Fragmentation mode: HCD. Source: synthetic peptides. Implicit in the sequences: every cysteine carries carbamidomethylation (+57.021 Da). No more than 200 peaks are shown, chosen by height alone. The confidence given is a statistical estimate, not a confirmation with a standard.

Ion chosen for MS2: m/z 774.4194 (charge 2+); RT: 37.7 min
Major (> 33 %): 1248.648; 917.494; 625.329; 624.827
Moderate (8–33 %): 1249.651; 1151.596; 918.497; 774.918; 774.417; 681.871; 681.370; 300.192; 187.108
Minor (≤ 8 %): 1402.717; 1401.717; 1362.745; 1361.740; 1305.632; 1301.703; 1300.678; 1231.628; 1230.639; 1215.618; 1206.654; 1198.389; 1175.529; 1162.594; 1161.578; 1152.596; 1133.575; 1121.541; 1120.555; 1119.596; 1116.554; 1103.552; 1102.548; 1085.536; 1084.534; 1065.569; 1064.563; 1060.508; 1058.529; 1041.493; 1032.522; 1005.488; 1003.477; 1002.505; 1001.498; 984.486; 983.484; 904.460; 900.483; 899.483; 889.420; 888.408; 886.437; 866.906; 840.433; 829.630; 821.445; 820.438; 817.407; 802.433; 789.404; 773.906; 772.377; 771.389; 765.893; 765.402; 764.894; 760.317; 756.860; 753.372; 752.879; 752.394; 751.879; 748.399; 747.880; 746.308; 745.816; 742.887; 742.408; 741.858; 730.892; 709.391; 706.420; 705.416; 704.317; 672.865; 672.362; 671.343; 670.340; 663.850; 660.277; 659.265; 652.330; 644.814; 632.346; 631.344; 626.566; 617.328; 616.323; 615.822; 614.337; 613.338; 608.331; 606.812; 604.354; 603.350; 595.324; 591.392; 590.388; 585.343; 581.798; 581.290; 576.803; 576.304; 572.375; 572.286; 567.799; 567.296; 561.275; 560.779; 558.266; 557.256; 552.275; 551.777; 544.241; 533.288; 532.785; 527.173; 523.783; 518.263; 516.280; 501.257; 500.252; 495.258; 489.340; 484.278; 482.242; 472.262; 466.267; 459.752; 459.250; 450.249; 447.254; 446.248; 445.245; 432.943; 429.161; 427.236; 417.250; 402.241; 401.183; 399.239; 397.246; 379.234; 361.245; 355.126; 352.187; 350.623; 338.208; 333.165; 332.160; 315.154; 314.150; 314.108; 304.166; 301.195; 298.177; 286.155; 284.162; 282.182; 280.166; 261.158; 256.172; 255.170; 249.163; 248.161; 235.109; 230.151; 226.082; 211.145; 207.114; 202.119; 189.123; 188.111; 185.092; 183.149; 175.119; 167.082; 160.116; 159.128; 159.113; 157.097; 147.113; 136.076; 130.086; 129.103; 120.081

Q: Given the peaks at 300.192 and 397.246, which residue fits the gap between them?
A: Peak-to-peak difference 97.054; matches proline (P), residue mass 97.053.

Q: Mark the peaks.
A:
147.113	y1 +K
248.161	y2 +T
361.245	y3 +L
489.340	y4 +K
590.388	y5 +T
705.416	y6 +D
820.438	y7 +D
917.494	y8 +P
459.250	y8++
1064.563	y9 +F
532.785	y9++
1151.596	y10 +S
576.304	y10++
1248.648	y11 +P
624.827	y11++
1361.740	y12 +L
681.370	y12++
187.108	b2 +SV
300.192	b3 +L
397.246	b4 +P
484.278	b5 +S
631.344	b6 +F
1300.678	b12
1401.717	b13 +T
129.103	y1-H2O
130.086	y1-NH3
230.151	y2-H2O
572.375	y5-H2O
802.433	y7-H2O
899.483	y8-H2O
450.249	y8-H2O++
523.783	y9-H2O++
1133.575	y10-H2O
567.296	y10-H2O++
1230.639	y11-H2O
615.822	y11-H2O++
672.362	y12-H2O++
282.182	b3-H2O
379.234	b4-H2O
466.267	b5-H2O
613.338	b6-H2O
1041.493	b10-H2O
159.113	a2
603.350	a6
774.417	prec++
157.097	internal PS-CO
167.082	internal PS-H2O
183.149	internal LP-CO
185.092	internal PS
207.114	internal SF-CO
211.145	internal LP
235.109	internal SF
280.166	internal LPS-H2O
298.177	internal LPS
314.150	internal PSF-H2O
332.160	internal PSF
429.161	internal PDDT
445.245	internal LPSF
544.241	internal PSFPD
557.256	internal PDDTK
659.265	internal PSFPDD
670.340	internal PDDTKL
120.081	immonium F
160.116	a2 13C
188.111	b2 13C
249.163	y2 13C
301.195	b3 13C
315.154	internal PSF-H2O 13C
333.165	internal PSF 13C
446.248	internal LPSF 13C
447.254	internal LPSF 13C2
459.752	y8++ 13C
533.288	y9++ 13C
567.799	y10-H2O++ 13C
576.803	y10++ 13C
591.392	y5 13C
604.354	a6 13C
614.337	b6-H2O 13C
616.323	y11-H2O++ 13C
625.329	y11++ 13C
632.346	b6 13C
671.343	internal PDDTKL 13C
672.865	y12-H2O++ 13C
681.871	y12++ 13C
706.420	y6 13C
774.918	prec++ 13C
821.445	y7 13C
900.483	y8-H2O 13C
918.497	y8 13C
1065.569	y9 13C
1152.596	y10 13C
1249.651	y11 13C
1362.745	y12 13C
1402.717	b13 13C

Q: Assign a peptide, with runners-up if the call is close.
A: SVLPSFPDDTKLTK
Confidence in the match: 99%

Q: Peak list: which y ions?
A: y1, y2, y3, y4, y5, y6, y7, y8, y9, y10, y11 and y12.

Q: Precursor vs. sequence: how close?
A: A theoretical m/z of 774.4194 puts the error at 0.0 ppm.